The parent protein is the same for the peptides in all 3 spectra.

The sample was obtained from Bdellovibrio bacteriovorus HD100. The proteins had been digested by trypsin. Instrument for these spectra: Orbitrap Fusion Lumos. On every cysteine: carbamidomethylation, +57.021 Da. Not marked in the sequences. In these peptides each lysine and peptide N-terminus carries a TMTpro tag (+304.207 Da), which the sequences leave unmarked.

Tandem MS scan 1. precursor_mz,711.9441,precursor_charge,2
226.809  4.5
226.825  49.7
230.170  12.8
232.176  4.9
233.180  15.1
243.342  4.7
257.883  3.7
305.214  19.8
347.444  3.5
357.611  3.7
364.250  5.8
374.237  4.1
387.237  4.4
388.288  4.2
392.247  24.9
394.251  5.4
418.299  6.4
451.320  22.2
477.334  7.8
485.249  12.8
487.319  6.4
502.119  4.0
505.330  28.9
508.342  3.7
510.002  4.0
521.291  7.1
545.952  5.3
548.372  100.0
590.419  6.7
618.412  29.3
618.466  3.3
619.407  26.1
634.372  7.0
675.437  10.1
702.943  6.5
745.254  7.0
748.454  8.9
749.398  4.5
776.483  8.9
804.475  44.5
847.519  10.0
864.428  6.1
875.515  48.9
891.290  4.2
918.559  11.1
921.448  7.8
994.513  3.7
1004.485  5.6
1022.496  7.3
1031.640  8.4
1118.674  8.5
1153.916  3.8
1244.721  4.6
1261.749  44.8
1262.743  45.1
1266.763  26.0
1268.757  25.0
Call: SLLGEAPK (near certain)
Peaks accounted for: 305.214 intact tag | 364.250 a1 | 392.247 b1 | 451.320 y1 | 477.334 a2 | 487.319 b2-H2O | 505.330 b2 | 548.372 y2 | 590.419 a3 | 618.412 b3 | 619.407 y3 | 675.437 b4 | 702.943 precursor-H2O++ | 748.454 y4 | 776.483 a5 | 804.475 b5 | 847.519 a6 | 875.515 b6 | 918.559 y6 | 1031.640 y7

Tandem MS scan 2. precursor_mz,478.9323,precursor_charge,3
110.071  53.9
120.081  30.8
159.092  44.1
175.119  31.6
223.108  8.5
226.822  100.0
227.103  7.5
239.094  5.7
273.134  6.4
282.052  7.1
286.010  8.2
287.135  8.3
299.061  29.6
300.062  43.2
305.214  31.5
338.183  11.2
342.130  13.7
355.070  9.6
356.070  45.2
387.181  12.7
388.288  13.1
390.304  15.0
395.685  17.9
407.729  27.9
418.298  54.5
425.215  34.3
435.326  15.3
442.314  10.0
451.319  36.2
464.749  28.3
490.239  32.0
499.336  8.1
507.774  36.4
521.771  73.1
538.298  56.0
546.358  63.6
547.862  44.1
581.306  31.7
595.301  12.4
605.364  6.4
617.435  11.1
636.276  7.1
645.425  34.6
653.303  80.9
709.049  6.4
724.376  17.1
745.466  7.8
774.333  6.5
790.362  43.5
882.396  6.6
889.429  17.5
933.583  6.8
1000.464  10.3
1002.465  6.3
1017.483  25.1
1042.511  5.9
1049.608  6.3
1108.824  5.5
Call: IQVHYWER (near certain)
Peaks accounted for: 110.071 imm H | 159.092 imm W | 175.119 y1 | 287.135 y2-NH3 | 305.214 intact tag | 390.304 a1 | 395.685 y5++ | 418.298 b1 | 490.239 y3 | 546.358 b2 | 617.435 a3 | 636.276 y4-NH3 | 645.425 b3 | 653.303 y4 | 790.362 y5 | 889.429 y6 | 1000.464 y7-NH3 | 1017.483 y7

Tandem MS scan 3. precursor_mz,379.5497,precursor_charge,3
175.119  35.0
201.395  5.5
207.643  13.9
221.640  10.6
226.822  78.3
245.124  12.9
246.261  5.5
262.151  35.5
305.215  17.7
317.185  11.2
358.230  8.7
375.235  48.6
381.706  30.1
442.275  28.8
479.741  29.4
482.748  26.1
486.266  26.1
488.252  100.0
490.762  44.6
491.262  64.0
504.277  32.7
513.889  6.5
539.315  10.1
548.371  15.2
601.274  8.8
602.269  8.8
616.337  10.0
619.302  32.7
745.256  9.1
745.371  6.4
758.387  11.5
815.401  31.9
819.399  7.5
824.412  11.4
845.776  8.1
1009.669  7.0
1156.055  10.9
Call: GRDELSR (near certain)
Peaks accounted for: 175.119 y1 | 245.124 y2-NH3 | 262.151 y2 | 305.215 intact tag | 317.185 b3++ | 375.235 y3 | 381.706 b4++ | 486.266 y4-H2O | 504.277 y4 | 616.337 b3-NH3 | 619.302 y5 | 745.371 b4-NH3

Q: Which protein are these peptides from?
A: Glutamate-ammonia-ligase adenylyltransferase (glnE, Q6MRB3).

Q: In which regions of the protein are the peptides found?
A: IQVHYWER (195-202), SLLGEAPK (319-326), GRDELSR (362-368).

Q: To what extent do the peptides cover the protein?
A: Coverage = 23/766 residues = 3%.